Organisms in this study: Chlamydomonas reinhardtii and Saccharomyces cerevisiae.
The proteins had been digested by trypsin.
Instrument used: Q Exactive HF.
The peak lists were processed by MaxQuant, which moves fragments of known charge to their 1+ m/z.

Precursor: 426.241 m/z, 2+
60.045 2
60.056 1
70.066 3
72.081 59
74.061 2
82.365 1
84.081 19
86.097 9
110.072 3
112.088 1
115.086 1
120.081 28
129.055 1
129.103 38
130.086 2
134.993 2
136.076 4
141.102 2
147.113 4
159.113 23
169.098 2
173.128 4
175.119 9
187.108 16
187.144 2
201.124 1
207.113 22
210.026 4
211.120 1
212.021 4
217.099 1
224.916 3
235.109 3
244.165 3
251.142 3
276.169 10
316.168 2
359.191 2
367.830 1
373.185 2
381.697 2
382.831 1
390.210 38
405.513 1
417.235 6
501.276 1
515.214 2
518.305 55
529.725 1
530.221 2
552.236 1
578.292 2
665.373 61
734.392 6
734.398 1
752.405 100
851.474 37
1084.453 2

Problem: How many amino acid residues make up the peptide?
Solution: Its length is 7 residues.

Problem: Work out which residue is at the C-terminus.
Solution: Arginine, i.e. R.

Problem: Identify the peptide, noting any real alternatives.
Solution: VSFKNTR (confidence 0.99)

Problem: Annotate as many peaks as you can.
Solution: 60.045 is imm(S), 72.081 is imm(V), 74.061 is imm(T), 84.081 is imm(K-NH3), 112.088 is imm(R-NH3), 120.081 is imm(F), 159.113 is a2, 169.098 is b2-H2O, 175.119 is y1, 187.108 is b2, 207.113 is SF-CO internal, 217.099 is SF-H2O internal, 235.109 is SF internal, 251.142 is y4-NH3++, 276.169 is y2, 316.168 is b3-H2O, 373.185 is y3-NH3, 390.210 is y3, 417.235 is p-H2O++, 501.276 is y4-NH3, 518.305 is y4, 665.373 is y5, 734.392 is y6-H2O, 752.405 is y6, 851.474 is p

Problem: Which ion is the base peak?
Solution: m/z 752.405 is identified as y6, representing the last 6 residues (SFKNTR), charge 1+.

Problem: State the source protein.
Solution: Large ribosomal subunit protein uL22A (RPL17A, P05740, Saccharomyces cerevisiae), residues 24 to 30; the same sequence is also encoded elsewhere (other genes: 1).